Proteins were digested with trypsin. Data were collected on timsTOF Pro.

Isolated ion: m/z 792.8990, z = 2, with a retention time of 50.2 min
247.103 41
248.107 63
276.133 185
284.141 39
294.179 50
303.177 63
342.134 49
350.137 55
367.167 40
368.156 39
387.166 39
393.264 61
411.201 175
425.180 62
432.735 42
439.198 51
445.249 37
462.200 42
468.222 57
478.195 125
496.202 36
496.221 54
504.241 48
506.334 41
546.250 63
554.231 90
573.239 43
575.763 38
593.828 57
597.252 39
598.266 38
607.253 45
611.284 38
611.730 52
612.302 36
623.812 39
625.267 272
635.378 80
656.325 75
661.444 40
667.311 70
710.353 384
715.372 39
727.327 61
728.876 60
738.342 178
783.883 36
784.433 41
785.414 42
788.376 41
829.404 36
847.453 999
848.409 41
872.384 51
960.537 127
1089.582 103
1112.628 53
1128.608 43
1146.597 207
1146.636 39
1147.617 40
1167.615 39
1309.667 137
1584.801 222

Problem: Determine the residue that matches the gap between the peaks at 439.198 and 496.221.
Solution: gap=57.023; residue=glycine (G); residue mass=57.021

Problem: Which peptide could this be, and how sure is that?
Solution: AGFYGELPDELVFK
ID confidence: 99%

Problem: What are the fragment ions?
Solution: y2 at 294.179 | y4 at 506.334 | y5 at 635.378 | y7 at 847.453 | y8 at 960.537 | y9 at 1089.582 | y10 at 1146.597 | y11 at 1309.667 | y12(2+) at 728.876 | b3 at 276.133 | b4 at 439.198 | b5 at 496.221 | b6 at 625.267 | b7 at 738.342 | y10-H2O at 1128.608 | b6-H2O at 607.253 | a4 at 411.201 | a5 at 468.222 | a7 at 710.353 | precursor-H2O(2+) at 783.883 | precursor at 1584.801 | int YGE at 350.137 | int GFYG at 425.180

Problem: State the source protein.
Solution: GT1 family glyscosyl transferase (CCNA_01055, A0A0H3C5D1), residues 321 to 334.

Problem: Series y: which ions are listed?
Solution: y2, y4, y5, y7, y8, y9, y10, y11 and y12.

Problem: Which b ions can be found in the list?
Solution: b3, b4, b5, b6 and b7.

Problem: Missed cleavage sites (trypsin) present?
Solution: None were missed.